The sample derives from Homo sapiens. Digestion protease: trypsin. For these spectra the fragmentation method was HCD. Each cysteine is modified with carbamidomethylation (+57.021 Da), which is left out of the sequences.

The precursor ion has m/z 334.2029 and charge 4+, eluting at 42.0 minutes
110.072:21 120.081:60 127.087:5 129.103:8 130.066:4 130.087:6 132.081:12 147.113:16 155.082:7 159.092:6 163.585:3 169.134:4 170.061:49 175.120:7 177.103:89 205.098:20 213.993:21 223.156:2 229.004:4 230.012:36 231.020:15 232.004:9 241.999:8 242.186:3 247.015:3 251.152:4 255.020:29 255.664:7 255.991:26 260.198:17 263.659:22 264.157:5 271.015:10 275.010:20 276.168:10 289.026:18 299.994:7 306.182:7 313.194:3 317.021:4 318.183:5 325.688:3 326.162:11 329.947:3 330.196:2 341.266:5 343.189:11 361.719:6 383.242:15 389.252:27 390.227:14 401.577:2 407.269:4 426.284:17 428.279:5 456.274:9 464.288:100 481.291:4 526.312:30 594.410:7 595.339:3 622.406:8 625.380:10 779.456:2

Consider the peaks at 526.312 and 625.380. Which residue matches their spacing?
Delta = 99.068; match: valine (V) (residue mass 99.068).

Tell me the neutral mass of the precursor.
1332.782 Da, which is the difference m/z − 1.00728 multiplied by 4.

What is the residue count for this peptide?
Residue count: 11.

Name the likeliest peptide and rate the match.
  WRLVGPVHLTR: 99%

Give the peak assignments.
- 175.120: y1+
- 276.168: y2+
- 389.252: y3+
- 526.312: y4+
- 263.659: y4++
- 625.380: y5+
- 313.194: y5++
- 361.719: y6++
- 779.456: y7+
- 390.227: y7++
- 383.242: y10+++
- 343.189: b2+
- 456.274: b3+
- 326.162: b2-NH3+
- 163.585: b2-NH3++
- 595.339: b5-NH3+
- 428.279: a3+
- 329.947: precursor-NH3++++
- 426.284: int RLVG
- 110.072: imm H
- 159.092: imm W
- 330.196: precursor-NH3++++ isotope

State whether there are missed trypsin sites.
1 in total, after R2.

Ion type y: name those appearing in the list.
y1, y2, y3, y4, y5, y6, y7 and y10.

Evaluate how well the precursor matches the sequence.
The m/z should be 334.2017 in theory, so the error is +3.5 ppm.

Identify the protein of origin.
Rhophilin-1 (RHPN1, Q8TCX5), residues 508 to 518.